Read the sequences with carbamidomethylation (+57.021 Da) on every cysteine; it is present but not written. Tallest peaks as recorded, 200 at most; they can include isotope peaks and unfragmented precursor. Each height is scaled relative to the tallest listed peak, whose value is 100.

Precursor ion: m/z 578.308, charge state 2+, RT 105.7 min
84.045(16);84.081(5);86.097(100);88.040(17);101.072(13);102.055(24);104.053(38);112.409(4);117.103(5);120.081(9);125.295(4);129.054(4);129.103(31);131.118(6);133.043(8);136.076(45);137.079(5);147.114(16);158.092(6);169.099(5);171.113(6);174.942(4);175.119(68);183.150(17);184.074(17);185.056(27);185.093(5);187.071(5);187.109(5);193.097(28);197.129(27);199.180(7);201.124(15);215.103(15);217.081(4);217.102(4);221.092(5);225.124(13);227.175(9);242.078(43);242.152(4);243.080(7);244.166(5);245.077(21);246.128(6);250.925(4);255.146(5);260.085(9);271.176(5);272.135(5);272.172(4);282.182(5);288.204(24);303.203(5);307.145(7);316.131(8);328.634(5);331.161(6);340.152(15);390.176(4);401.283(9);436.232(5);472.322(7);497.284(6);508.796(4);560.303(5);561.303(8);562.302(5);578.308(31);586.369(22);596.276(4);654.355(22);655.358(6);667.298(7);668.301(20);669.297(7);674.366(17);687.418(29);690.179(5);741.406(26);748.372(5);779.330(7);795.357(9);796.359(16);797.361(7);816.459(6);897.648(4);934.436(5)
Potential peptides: {"(-17.03)-QLDETNALLR": "99%"}
Chemical formula: C49H82N14O18 | Theoretical neutral mass: 1154.5932 Da | Intensity explained: 38% | Backbone bonds with an ion: 8 of 9 | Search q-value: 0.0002 | From protein: Rho-associated protein kinase 2 (ROCK2, A0ABI7XUY4) | Taxon: Felis catus | Observed mass: 1154.601 Da
Peak identities: 86.097 immonium L/I, 175.119 y1, 578.308 p(2+), 687.418 y6, 197.129 a2, 288.204 y2, 102.055 immonium E, 586.369 y5, 88.040 immonium D, 84.045 a1, 340.152 b3, 225.124 b2, 101.072 immonium Q, 401.283 y3, 472.322 y4, 158.092 y1-17, 816.459 y7, 271.176 y2-17

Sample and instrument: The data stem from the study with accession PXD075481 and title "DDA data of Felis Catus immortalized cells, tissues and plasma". The sample comes from Felis catus. Sample details: material: brain tissue; health: healthy. The proteins underwent trypsin digestion. Precursors were fragmented using HCD; instrument: Q Exactive HF.